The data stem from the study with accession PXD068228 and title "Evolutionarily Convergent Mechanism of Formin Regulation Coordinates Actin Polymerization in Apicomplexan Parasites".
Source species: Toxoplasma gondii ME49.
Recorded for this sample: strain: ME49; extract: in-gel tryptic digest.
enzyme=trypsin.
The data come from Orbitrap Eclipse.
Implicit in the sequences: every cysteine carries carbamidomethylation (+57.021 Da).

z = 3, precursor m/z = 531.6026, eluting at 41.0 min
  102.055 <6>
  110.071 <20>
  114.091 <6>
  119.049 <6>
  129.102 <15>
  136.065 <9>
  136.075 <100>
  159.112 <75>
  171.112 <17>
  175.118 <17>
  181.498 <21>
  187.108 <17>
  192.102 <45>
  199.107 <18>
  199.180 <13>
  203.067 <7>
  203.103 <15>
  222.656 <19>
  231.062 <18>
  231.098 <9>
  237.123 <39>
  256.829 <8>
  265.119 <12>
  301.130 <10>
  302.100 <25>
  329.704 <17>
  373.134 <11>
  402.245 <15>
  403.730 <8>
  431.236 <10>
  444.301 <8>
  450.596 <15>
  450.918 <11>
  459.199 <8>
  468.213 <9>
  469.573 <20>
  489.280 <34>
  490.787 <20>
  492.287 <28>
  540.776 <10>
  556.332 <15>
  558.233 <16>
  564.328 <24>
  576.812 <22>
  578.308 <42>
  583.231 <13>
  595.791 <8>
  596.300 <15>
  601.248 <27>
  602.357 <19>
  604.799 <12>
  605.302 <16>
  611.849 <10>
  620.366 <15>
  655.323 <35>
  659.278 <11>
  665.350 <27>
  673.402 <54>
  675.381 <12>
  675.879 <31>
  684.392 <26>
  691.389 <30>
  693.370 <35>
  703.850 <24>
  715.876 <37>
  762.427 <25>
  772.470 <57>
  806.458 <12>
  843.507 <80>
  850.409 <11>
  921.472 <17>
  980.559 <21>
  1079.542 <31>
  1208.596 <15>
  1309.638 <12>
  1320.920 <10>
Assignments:
y4+ 564.33
y5+ 693.37
y6+ 806.46
y6++ 403.73
y7+ 921.47
y9+ 1079.54
y10+ 1208.60
y10++ 604.80
y11+ 1309.64
y11++ 655.32
y12++ 703.85
y12+++ 469.57
b2+ 187.11
y1-H2O+ 129.10
y10-H2O++ 595.79
a2+ 159.11
Imm-E 102.06
y10++ isotope 605.30
First choice: SVPTEGTDIENFRK
Estimated probability: 0.99
Molecular formula: C68H109N19O25 | Precursor error: +1.1 ppm | Share of listed intensity explained: 23% | Bond coverage: 8 of 13 | Source protein: Eukaryotic translation initiation factor, putative (TGME49_257350, A0A125YZL1) | Position in protein: 566-579 | Protein's organism: Toxoplasma gondii | Measured neutral mass: 1591.786 Da | Order not fixed by the main ion series: S1-V2, G6-T7, N11-K14
Probable co-eluting peptide: YTGEYHAVAISGAVR, 3+, precursor 531.94. Ions: y1+ 175.12, b2+ 265.12, y4+ 402.25, y5+ 489.28, y7+ 673.40, y8+ 772.47, y9+ 843.51, y10+ 980.56